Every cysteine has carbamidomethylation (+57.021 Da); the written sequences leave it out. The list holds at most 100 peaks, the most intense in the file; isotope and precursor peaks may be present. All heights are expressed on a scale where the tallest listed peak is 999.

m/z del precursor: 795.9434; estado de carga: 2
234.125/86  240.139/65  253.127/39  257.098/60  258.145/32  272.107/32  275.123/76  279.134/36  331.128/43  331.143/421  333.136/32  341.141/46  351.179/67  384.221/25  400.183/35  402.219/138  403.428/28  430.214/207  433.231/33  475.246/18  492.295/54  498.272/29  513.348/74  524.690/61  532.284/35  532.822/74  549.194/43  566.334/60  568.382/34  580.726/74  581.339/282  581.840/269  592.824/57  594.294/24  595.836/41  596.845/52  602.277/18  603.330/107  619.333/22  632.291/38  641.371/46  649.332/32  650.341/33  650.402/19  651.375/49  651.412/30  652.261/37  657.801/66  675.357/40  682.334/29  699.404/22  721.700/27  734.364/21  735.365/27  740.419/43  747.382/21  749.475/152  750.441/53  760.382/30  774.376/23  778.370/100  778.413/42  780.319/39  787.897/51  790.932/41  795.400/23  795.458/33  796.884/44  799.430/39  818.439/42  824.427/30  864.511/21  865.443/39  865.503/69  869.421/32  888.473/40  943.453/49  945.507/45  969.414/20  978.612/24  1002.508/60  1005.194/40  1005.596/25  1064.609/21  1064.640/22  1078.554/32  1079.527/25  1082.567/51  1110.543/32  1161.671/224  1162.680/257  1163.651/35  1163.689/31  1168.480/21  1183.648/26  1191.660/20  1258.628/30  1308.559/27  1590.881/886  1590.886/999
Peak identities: 331.143 b3+; 430.214 b4+; 513.348 y4+; 532.822 y9++; 581.339 y10++; 581.840 y10++ isotope; 649.332 internal PSLDVH; 650.402 y5+; 749.475 y6+; 864.511 y7+; 1064.609 y9+; 1078.554 b10+; 1161.671 y10+; 1162.680 y10+ isotope; 1163.689 y10+ 2nd isotope; 1590.881 p+
Assignment: LCGVPSLDVHPLKR
ID confidence: 99%
Modified residues: only the fixed ones
Calculated mass: 1589.8712 Da
Precursor error: +0.7 ppm
Matched intensity: 40%
Backbone bonds with an ion: 7 of 13
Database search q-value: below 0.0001
From protein: Adenine deaminase (CCNA_03284, B8H3Z4)
Protein positions: 259-272
Species: Caulobacter vibrioides

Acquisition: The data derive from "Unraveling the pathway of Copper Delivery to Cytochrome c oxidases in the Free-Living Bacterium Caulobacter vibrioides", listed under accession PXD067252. Sample species: Caulobacter vibrioides NA1000. Sample details: strain: NA1000; material: whole cells. Protease: trypsin. The mass spectrometer used for acquisition was timsTOF Pro.